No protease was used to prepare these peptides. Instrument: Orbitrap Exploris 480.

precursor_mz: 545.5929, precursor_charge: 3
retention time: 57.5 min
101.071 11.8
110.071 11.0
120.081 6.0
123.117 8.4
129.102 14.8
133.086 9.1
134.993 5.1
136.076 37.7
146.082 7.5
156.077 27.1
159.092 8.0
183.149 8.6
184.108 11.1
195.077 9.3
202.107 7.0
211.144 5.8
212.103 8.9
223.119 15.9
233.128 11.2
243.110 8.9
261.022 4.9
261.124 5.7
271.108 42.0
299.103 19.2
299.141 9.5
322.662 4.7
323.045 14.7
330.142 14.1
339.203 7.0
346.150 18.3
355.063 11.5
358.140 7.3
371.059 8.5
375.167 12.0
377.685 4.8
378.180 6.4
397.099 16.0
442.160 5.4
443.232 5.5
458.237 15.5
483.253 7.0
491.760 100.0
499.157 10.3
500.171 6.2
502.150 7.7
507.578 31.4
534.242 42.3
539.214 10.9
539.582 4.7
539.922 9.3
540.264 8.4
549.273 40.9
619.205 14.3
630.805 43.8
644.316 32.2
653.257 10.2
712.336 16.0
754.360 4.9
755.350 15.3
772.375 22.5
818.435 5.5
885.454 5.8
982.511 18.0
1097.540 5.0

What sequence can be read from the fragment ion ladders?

Since the precursor at m/z 545.5929 has charge 3+, its neutral mass is 1633.757 Da.

From the C-terminus, the y series, with water plus one proton (19.018) as its origin:
y1 156.077: +137.059 = H
y2 243.110: +87.033 = S
y3 330.142: +87.032 = S
y4 458.237: +128.095 = K
y5 644.316: +186.079 = W
y6 772.375: +128.059 = Q
y7 885.454: +113.079 = L/I
y8 982.511: +97.057 = P
y9 1097.540: +115.029 = D
Intact peptide (MH+) less the final y ion: 537.22 = an unresolved gap

b-ion ladder, read starting at the N-terminus, from a single proton (1.007):
b2 212.103: +211.096 = maybe N + P; order not shown
b3 375.167: +163.064 = Y
b5 653.257: +278.090 = maybe D + Y, or F + M, or M + M(+15.99); order not shown

The complement of y 1097.540 lies 163.06 from b 375.167: Y

Putting the steps together: (211.096 Da)YYDPLQWKSSH. This is not a full sequence. L stands for leucine or isoleucine, which have the same mass.

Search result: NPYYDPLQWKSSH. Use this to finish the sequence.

211.096 = NP (calculated 211.096)
Calculated mass 1633.753 Da; observed 1633.757 Da.

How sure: near certain
Fragment annotation: 101.071: imm. Q; 110.071: imm. H; 136.076: imm. Y; 156.077: y1; 159.092: imm. W; 183.149: internal PL-CO; 184.108: a2; 195.077: b2-NH3; 211.144: internal PL; 212.103: b2; 233.128: internal PY-CO; 243.110: y2; 261.124: internal PY; 322.662: y5++; 330.142: y3; 339.203: internal PLQ; 358.140: b3-NH3; 375.167: b3; 377.685: y6-H2O++; 378.180: y6-NH3++; 442.160: internal YYD; 443.232: y7++; 458.237: y4; 491.760: y8++; 507.578: y12+++; 539.214: internal PYYD; 539.922: prec-NH3+++; 540.264: y9-H2O++; 549.273: y9++; 630.805: y10++; 644.316: y5; 653.257: b5; 712.336: y11++; 754.360: y6-H2O; 755.350: y6-NH3; 772.375: y6; 885.454: y7; 982.511: y8; 1097.540: y9